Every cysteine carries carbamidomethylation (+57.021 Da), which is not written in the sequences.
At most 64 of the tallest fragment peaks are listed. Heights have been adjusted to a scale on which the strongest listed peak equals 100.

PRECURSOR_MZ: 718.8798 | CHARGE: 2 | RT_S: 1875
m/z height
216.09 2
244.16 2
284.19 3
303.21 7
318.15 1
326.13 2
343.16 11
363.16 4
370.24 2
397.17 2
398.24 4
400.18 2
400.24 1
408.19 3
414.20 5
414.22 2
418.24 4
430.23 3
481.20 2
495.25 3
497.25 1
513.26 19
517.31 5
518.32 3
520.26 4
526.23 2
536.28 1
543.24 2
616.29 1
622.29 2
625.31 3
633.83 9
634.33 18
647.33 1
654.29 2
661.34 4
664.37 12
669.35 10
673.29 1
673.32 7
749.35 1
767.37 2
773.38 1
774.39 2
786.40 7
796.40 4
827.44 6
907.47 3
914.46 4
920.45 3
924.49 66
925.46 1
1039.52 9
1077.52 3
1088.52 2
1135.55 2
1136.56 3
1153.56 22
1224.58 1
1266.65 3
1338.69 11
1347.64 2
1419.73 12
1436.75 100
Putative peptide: VALNDPYFVDRK
Posterior probability: 99%
Not ruled out: nothing close
Calculated monoisotopic mass: 1435.7460 Da
Error: -0.6 ppm
Cleavages seen: 10 of 11
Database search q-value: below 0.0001
Protein match: Citrate synthase (CCNA_01983, A0A0H3C985)
Location: 344-355
Ions assigned: prec 1436.75, y7 924.49, y9 1153.56, b5 513.26, y5 664.37, int. LND 343.16, y11^2 669.35, y8 1039.52, y10^2 633.83, y2 303.21, y6 827.44, int. ALND 414.20, y4 517.31, y8^2 520.26, b4 398.24, y3 418.24, y7-17 907.47, b5-18 495.25, int. PYF 408.19, y10 1266.65, b8 920.45, b3 284.19, y10-17^2 625.31, int. PYFVD 622.29, a4 370.24, y6^2 414.22, y9-18 1135.55, b7 773.38, y3-18 400.24

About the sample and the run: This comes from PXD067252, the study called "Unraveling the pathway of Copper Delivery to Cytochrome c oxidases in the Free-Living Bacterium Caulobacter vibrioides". This sample is of Caulobacter vibrioides NA1000 origin. Sample details: strain: NA1000; material: whole cells. Proteolytic enzyme: trypsin. Spectra from timsTOF Pro.